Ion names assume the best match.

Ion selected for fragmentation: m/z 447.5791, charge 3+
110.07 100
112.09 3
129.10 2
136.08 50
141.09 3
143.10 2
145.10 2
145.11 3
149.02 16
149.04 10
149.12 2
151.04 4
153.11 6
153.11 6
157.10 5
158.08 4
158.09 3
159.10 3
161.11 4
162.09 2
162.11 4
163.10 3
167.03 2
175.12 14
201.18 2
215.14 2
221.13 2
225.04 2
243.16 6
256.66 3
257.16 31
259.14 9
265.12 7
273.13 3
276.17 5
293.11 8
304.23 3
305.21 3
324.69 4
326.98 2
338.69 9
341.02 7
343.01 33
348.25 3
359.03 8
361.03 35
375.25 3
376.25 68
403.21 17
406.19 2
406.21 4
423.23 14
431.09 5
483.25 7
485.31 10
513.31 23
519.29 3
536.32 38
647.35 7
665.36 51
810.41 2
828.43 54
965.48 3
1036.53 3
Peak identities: 175.12 y1, 276.17 y2, 423.23 y3, 536.32 y4, 665.36 y5, 828.43 y6, 965.48 y7, 483.25 y7^2, 376.25 b1, 513.31 b2, 257.16 b2^2, 338.69 b3^2, 403.21 b4^2, 158.09 y1-NH3, 259.14 y2-NH3, 406.21 y3-NH3, 519.29 y4-NH3, 647.35 y5-H2O, 810.41 y6-H2O, 348.25 a1, 485.31 a2, 265.12 YE-CO internal, 293.11 YE internal, 110.07 immonium H, 112.09 immonium R-NH3, 136.08 immonium Y
Hits: {"[+304.2054]-AHYELFTR": "99%"}
Modified residues: an iTRAQ 8-plex tag on the N-terminus
Chemical formula: C55[13C]7H93N16[15N]O16
Calculated mass: 1339.7191 Da
Precursor mass error: -2.7 ppm
Matched intensity: 72%
Bond coverage: 7 of 7
Neutral mass: 1339.715 Da
Order taken from the database: none

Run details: organism=Phaeodactylum tricornutum. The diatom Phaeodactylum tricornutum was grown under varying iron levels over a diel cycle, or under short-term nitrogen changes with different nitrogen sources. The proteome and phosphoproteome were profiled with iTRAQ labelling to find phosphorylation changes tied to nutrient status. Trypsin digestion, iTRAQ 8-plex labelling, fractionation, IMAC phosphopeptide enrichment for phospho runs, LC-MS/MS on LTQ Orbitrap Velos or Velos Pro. Sample conditions: material: cells; fraction: fraction 4. Source instrument: LTQ Orbitrap Velos.